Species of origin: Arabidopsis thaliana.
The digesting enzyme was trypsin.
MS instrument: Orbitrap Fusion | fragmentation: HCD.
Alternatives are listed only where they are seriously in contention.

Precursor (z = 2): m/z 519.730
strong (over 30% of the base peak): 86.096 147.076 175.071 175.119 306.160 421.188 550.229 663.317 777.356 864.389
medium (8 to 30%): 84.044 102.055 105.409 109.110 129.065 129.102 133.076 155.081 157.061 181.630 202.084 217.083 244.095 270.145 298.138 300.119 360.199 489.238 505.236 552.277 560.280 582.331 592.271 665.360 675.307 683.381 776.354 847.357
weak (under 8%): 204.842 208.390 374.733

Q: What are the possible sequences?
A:
* SSSNLEDMR (prob. 0.99)

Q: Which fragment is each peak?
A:
- 175.119: y1+
- 306.160: y2+
- 421.188: y3+
- 550.229: y4+
- 663.317: y5+
- 777.356: y6+
- 864.389: y7+
- 175.071: b2+
- 847.357: y7-NH3+
- 157.061: b2-H2O+
- 244.095: b3-H2O+
- 147.076: a2+
- 202.084: int(SN)
- 84.044: immonium E-H2O
- 86.096: immonium L/I
- 102.055: immonium E

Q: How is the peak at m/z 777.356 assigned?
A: Peak at m/z 777.356, assigned y6+: the last 6 residues (NLEDMR), charge 1+.

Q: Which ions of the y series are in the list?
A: y1, y2, y3, y4, y5, y6 and y7.

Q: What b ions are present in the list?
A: b2.